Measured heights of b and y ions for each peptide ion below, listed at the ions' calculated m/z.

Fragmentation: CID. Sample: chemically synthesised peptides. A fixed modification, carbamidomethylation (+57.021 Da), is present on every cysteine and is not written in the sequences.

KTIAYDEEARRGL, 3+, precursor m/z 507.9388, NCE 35
172.121 <1> [b3 2+]
173.116 <1> [y3 2+]
189.123 <1> [y2]
230.150 <16> [b2]
251.166 <1> [y4 2+]
286.685 <63> [y5 2+]
289.171 <1> [b5 2+]
343.234 <3> [b3]
345.224 <2> [y3]
351.206 <33> [y6 2+]
414.271 <4> [b4]
415.728 <136> [y7 2+]
473.241 <10> [y8 2+]
475.727 <1> [b8 2+]
501.326 <1> [y4]
554.773 <35> [y9 2+]
572.363 <3> [y5]
577.334 <2> [b5]
589.296 <1> [b10 2+]
590.291 <89> [y10 2+]
646.833 <231> [y11 2+]
667.347 <1> [b11 2+]
692.361 <27> [b6]
695.857 <1> [b12 2+]
697.357 <1000> [y12 2+]
701.405 <1> [y6]
821.404 <5> [b7]
830.448 <2> [y7]
945.475 <1> [y8]
950.447 <9> [b8]
1179.575 <1> [y10]

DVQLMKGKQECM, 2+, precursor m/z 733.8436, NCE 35
215.103 <77> [b2]
310.089 <241> [y2]
343.161 <563> [b3]
358.194 <2> [b6 2+]
376.657 <1> [y6 2+]
439.132 <83> [y3]
440.704 <24> [y7 2+]
456.245 <562> [b4]
506.225 <41> [y8 2+]
514.781 <17> [b9 2+]
562.767 <71> [y9 2+]
567.190 <98> [y4]
587.286 <307> [b5]
626.796 <433> [y10 2+]
659.318 <207> [b11 2+]
676.330 <828> [y11 2+]
695.285 <147> [y5]
715.381 <38> [b6]
752.307 <1000> [y6]
772.402 <100> [b7]
880.402 <904> [y7]
900.497 <350> [b8]
1011.442 <996> [y8]
1028.556 <229> [b9]
1124.526 <478> [y9]
1157.598 <469> [b10]
1252.585 <45> [y10]
1317.629 <4> [b11]
1351.653 <1> [y11]

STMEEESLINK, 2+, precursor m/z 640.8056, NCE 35
189.087 <41> [b2]
261.156 <584> [y2]
287.682 <3> [y5 2+]
320.127 <47> [b3]
352.203 <3> [y6 2+]
374.240 <420> [y3]
449.170 <181> [b4]
481.245 <13> [y8 2+]
487.324 <210> [y4]
546.766 <1000> [y9 2+]
574.356 <413> [y5]
578.213 <168> [b5]
597.290 <77> [y10 2+]
703.398 <463> [y6]
707.255 <212> [b6]
794.287 <154> [b7]
832.441 <471> [y7]
907.371 <281> [b8]
961.484 <491> [y8]
1020.455 <612> [b9]
1092.524 <421> [y9]
1134.498 <141> [b10]

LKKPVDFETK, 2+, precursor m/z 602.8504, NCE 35
242.186 <191> [b2]
248.160 <79> [y2]
320.153 <1> [y5 2+]
341.218 <3> [b6 2+]
370.281 <85> [b3]
377.203 <9> [y3]
418.213 <7> [y7 2+]
467.334 <7> [b4]
479.274 <2> [b8 2+]
482.261 <182> [y8 2+]
524.271 <183> [y4]
529.798 <15> [b9 2+]
546.308 <80> [y9 2+]
566.402 <23> [b5]
639.298 <23> [y5]
681.429 <137> [b6]
738.367 <10> [y6]
828.498 <11> [b7]
835.420 <1000> [y7]
957.540 <141> [b8]
963.515 <456> [y8]
1058.588 <48> [b9]
1091.609 <2> [y9]

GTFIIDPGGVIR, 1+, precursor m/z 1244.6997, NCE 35
387.271 <2> [y3]
419.229 <1> [b4]
444.293 <4> [y4]
501.314 <2> [y5]
532.313 <1> [b5]
598.367 <1000> [y6]
647.340 <1> [b6]
713.394 <3> [y7]
744.393 <1> [b7]
801.414 <1> [b8]
826.478 <1> [y8]
858.436 <2> [b9]
939.562 <6> [y9]
957.504 <10> [b10]
1070.588 <8> [b11]
1086.631 <5> [y10]
1187.678 <1> [y11]

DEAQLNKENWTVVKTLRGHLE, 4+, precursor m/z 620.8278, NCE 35
228.116 <7> [y4 2+]
242.142 <3> [y6 3+]
245.077 <156> [b2]
261.145 <28> [y2]
306.167 <1> [y5 2+]
316.114 <57> [b3]
351.545 <4> [y9 3+]
384.568 <10> [y10 3+]
398.203 <8> [y3]
400.201 <8> [b7 2+]
413.233 <25> [y7 2+]
418.251 <39> [y11 3+]
444.173 <33> [b4]
455.225 <17> [y4]
464.722 <13> [b8 2+]
477.280 <31> [y8 2+]
480.277 <44> [y12 3+]
521.744 <27> [b9 2+]
526.814 <86> [y9 2+]
552.618 <18> [b14 3+]
557.257 <58> [b5]
561.306 <35> [y14 3+]
576.348 <122> [y10 2+]
586.300 <22> [b15 3+]
614.783 <2> [b10 2+]
626.872 <76> [y11 2+]
665.307 <37> [b11 2+]
671.299 <25> [b6]
679.713 <13> [y17 3+]
695.036 <23> [b18 3+]
714.841 <30> [b12 2+]
719.912 <160> [y12 2+]
740.722 <380> [b19 3+]
746.078 <1000> [y19 3+]
764.376 <18> [b13 2+]
776.933 <120> [y13 2+]
778.417 <177> [b20 3+]
799.394 <29> [b7]
825.458 <81> [y7]
828.423 <22> [b14 2+]
841.455 <65> [y14 2+]
878.947 <5> [b15 2+]
905.502 <21> [y15 2+]
928.437 <30> [b8]
935.489 <4> [b16 2+]
953.553 <26> [y8]
962.524 <12> [y16 2+]
1013.539 <2> [b17 2+]
1019.066 <8> [y17 2+]
1042.480 <41> [b9]
1052.621 <11> [y9]
1110.580 <2> [b19 2+]
1118.614 <1> [y19 2+]
1151.690 <1> [y10]
1228.559 <5> [b10]
1252.737 <1> [y11]
1329.607 <1> [b11]
1428.675 <1> [b12]
1527.744 <1> [b13]

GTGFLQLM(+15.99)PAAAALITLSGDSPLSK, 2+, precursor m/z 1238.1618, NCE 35
347.229 <2> [y3]
363.166 <1> [b4]
444.282 <43> [y4]
476.250 <10> [b5]
531.314 <72> [y5]
604.309 <17> [b6]
615.851 <1> [y12 2+]
646.341 <15> [y6]
651.369 <2> [y13 2+]
703.362 <58> [y7]
717.393 <35> [b7]
722.406 <4> [y15 2+]
790.394 <167> [y8]
864.428 <111> [b8]
879.969 <10> [y18 2+]
903.478 <80> [y9]
936.511 <9> [y19 2+]
961.481 <10> [b9]
1000.540 <42> [y20 2+]
1004.526 <339> [y10]
1032.518 <23> [b10]
1057.082 <52> [y21 2+]
1103.555 <51> [b11]
1117.610 <142> [y11]
1130.616 <12> [y22 2+]
1159.127 <19> [y23 2+]
1174.593 <78> [b12]
1209.651 <3> [y24 2+]
1230.694 <35> [y12]
1245.630 <4> [b13]
1301.731 <169> [y13]
1358.714 <41> [b14]
1372.768 <167> [y14]
1443.805 <94> [y15]
1471.798 <101> [b15]
1514.842 <25> [y16]
1572.845 <26> [b16]
1611.895 <1000> [y17]
1685.929 <50> [b17]
1758.931 <192> [y18]
1772.962 <9> [b18]
1829.983 <2> [b19]
1872.015 <99> [y19]
1945.010 <36> [b20]

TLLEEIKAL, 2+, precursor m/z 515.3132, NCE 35
203.139 <183> [y2]
215.139 <401> [b2]
222.663 <1> [y4 2+]
328.223 <186> [b3]
331.234 <225> [y3]
408.247 <281> [y7 2+]
414.247 <52> [b7 2+]
444.318 <129> [y4]
449.766 <187> [b8 2+]
457.266 <142> [b4]
464.789 <17> [y8 2+]
573.361 <222> [y5]
586.308 <88> [b5]
699.392 <278> [b6]
702.403 <470> [y6]
815.487 <1000> [y7]
827.487 <286> [b7]
898.524 <355> [b8]
928.571 <3> [y8]

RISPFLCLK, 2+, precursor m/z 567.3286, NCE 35
260.197 <224> [y2]
267.159 <1> [y4 2+]
270.192 <37> [b2]
301.176 <6> [b5 2+]
357.224 <217> [b3]
357.719 <217> [b6 2+]
389.220 <21> [y6 2+]
420.228 <417> [y3]
432.736 <17> [y7 2+]
437.734 <179> [b7 2+]
454.277 <31> [b4]
489.278 <17> [y8 2+]
494.276 <68> [b8 2+]
533.312 <156> [y4]
601.346 <461> [b5]
680.380 <21> [y5]
714.430 <900> [b6]
777.433 <172> [y6]
864.465 <76> [y7]
874.460 <1000> [b7]
977.549 <99> [y8]
987.544 <794> [b8]